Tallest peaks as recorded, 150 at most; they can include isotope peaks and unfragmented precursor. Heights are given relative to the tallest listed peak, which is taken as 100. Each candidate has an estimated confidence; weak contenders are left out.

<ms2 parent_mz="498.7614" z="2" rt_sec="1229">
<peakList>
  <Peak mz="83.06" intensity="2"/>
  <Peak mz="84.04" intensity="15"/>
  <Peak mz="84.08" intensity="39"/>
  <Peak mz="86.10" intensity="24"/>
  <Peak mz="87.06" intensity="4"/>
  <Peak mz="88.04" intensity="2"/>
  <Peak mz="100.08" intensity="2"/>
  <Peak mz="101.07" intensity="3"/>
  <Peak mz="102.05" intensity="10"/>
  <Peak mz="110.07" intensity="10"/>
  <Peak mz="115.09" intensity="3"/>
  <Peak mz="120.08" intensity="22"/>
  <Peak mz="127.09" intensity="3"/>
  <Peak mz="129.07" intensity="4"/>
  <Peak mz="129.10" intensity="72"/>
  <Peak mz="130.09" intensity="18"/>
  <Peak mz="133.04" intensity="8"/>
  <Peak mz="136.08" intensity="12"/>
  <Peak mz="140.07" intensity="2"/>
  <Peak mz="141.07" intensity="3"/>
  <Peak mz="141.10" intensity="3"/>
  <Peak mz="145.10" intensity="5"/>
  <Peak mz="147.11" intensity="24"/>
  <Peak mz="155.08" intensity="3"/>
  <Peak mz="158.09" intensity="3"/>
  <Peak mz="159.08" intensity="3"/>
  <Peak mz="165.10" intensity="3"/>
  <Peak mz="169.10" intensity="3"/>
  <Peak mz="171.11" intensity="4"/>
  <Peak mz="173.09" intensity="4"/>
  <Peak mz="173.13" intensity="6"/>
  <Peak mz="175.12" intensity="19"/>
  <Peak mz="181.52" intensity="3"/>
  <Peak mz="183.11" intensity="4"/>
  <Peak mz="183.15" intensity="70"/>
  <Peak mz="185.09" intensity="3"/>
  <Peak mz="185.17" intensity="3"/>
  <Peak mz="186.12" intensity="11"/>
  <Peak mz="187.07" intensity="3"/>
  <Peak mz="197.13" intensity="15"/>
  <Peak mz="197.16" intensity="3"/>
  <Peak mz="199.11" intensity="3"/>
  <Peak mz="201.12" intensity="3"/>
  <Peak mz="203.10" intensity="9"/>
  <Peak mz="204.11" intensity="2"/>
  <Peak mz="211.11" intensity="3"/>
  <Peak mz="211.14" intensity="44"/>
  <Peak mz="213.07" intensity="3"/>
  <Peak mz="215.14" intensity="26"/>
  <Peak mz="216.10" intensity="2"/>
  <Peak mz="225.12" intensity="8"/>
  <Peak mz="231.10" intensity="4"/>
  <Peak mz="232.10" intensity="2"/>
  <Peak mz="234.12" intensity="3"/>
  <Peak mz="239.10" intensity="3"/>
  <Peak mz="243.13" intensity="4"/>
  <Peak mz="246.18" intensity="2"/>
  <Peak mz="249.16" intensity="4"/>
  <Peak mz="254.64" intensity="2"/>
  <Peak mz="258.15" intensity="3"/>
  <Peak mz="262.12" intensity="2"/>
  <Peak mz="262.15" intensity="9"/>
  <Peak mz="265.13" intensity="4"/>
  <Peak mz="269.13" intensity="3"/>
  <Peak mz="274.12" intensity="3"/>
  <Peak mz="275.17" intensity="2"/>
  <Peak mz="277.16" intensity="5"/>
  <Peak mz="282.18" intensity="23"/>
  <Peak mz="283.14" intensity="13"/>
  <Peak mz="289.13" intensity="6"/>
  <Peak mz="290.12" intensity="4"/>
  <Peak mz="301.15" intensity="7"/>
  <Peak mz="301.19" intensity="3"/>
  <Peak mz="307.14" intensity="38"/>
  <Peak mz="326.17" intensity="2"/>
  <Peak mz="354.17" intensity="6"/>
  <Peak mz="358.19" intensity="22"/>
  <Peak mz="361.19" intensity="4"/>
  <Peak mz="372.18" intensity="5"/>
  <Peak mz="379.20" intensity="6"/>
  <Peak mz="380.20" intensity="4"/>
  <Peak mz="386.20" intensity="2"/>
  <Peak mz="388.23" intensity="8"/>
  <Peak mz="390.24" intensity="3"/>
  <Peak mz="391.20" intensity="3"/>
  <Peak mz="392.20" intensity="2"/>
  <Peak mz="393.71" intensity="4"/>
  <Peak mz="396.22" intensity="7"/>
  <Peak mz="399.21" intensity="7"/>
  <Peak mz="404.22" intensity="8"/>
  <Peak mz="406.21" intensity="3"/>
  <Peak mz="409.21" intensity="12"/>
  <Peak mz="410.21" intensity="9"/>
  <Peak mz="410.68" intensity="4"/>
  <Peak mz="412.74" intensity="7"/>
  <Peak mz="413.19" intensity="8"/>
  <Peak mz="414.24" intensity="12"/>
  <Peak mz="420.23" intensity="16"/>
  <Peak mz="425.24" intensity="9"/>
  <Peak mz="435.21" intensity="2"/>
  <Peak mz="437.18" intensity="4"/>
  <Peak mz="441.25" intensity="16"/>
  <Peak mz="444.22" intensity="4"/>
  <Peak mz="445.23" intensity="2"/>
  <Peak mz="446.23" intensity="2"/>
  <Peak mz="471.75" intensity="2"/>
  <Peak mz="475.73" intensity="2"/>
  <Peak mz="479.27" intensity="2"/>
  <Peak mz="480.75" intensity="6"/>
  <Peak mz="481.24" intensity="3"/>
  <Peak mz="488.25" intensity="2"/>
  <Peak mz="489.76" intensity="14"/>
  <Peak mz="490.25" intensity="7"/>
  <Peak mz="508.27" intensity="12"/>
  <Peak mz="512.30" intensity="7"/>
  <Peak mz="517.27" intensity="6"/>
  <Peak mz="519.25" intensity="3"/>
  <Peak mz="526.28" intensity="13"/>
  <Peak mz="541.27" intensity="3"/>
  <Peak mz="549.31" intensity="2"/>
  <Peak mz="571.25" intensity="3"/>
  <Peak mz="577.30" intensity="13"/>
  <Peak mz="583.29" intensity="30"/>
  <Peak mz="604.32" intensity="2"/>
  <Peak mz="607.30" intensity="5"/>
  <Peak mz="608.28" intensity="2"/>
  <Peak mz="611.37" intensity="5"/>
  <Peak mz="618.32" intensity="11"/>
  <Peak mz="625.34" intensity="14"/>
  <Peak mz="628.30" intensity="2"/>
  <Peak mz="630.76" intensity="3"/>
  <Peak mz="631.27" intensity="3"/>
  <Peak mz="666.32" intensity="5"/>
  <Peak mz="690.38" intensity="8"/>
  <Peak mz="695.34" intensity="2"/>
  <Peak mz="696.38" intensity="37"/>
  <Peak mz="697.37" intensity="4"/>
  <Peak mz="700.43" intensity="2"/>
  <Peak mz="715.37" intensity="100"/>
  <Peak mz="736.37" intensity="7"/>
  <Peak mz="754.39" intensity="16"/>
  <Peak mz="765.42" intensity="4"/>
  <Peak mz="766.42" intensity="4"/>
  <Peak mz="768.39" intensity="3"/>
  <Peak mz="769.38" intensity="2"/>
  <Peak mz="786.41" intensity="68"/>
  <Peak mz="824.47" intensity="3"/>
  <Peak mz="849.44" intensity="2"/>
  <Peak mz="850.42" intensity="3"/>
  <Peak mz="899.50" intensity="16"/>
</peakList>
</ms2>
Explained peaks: 147.11: y1, 307.14: y2, 420.23: y3, 583.29: y4, 696.38: y5, 824.47: y6, 412.74: y6++, 441.25: y7++, 301.15: b3, 414.24: b4, 577.30: b5, 690.38: b6, 850.42: b7, 129.10: y1-H2O, 130.09: y1-NH3, 289.13: y2-H2O, 290.12: y2-NH3, 404.22: y6-NH3++, 283.14: b3-H2O, 396.22: b4-H2O, 199.11: b4-NH3++, 88.04: a1, 489.76: prec-H2O++, 490.25: prec-NH3++, 390.24: int. LYI, 437.18: int. YIC[Carbamidomethyl], 84.08: immonium K-NH3, 86.10: immonium L/I, 133.04: immonium C(cam), 136.08: immonium Y
Top hit: DGKLYIC[Carbamidomethyl]K (prob. 0.99)
Modified residues: carbamidomethylation on C7
Calculated monoisotopic mass: 995.5110 Da
Precursor mass error: -2.8 ppm
Explained intensity: 33%
Backbone bonds with an ion: 7 of 7
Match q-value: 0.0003
Measured neutral mass: 995.508 Da

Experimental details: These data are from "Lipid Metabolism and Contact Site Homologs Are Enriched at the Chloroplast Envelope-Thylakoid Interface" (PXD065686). Sampled organism(s): Lathyrus oleraceus. The study asks how lipids move from the chloroplast envelope to the thylakoid membrane, testing for direct membrane contacts. Pea chloroplast membranes were split into inner envelope and thylakoid fractions and then separated on continuous sucrose gradients. Serial gradient fractions were profiled by proteomics to find proteins enriched in an intermediate-density membrane population. Conditions of this sample: material: chloroplast membrane fraction; extract: sucrose gradient membrane fraction, in-gel tryptic digest. The protease here was trypsin. Acquired on Orbitrap Eclipse.